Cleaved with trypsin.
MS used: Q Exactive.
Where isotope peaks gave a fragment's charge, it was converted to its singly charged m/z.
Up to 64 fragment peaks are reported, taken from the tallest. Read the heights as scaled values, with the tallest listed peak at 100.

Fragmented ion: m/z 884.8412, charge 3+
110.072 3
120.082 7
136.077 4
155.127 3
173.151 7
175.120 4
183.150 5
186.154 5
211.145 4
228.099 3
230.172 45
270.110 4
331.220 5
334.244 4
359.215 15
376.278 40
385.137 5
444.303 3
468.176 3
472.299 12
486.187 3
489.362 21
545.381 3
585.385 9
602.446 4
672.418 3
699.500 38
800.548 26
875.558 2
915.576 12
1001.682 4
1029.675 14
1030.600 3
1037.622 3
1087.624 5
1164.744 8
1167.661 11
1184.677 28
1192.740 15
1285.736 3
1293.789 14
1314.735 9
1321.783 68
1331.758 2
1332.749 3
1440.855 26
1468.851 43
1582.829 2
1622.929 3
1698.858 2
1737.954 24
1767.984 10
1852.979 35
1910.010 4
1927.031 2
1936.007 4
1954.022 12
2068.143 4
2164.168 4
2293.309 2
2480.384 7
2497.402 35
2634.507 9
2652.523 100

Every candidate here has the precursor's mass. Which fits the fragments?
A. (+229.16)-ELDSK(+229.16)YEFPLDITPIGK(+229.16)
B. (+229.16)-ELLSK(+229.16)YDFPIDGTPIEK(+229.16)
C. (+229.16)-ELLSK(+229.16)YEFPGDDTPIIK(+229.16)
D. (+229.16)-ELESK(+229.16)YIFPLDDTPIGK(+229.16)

C
The b and y ions that match come to 3 for A, 8 for B, 24 for C and 8 for D.

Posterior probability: 99%
Identified fragments: 376.278 [y1]; 489.362 [y2]; 602.446 [y3]; 699.500 [y4]; 800.548 [y5]; 915.576 [y6]; 1030.600 [y7]; 1087.624 [y8]; 1184.677 [y9]; 1331.758 [y10]; 2068.143 [y14]; 359.215 [b1]; 472.299 [b2]; 585.385 [b3]; 672.418 [b4]; 1029.675 [b5]; 1192.740 [b6]; 1321.783 [b7]; 1468.851 [b8]; 1622.929 [b10]; 1737.954 [b11]; 1852.979 [b12]; 1954.022 [b13]; 2164.168 [b15]; 1167.661 [y9-17]; 1936.007 [b13-18]; 331.220 [a1]; 444.303 [a2]; 1001.682 [a5]; 1164.744 [a6]; 1293.789 [a7]; 1440.855 [a8]; 2652.523 [p]; 183.150 [PI-28 internal]; 211.145 [PI internal]; 270.110 [PGD internal]; 385.137 [PGDD internal]; 486.187 [PGDDT internal]; 120.082 [Imm-F]; 136.077 [Imm-Y]; 230.172 [tag ion]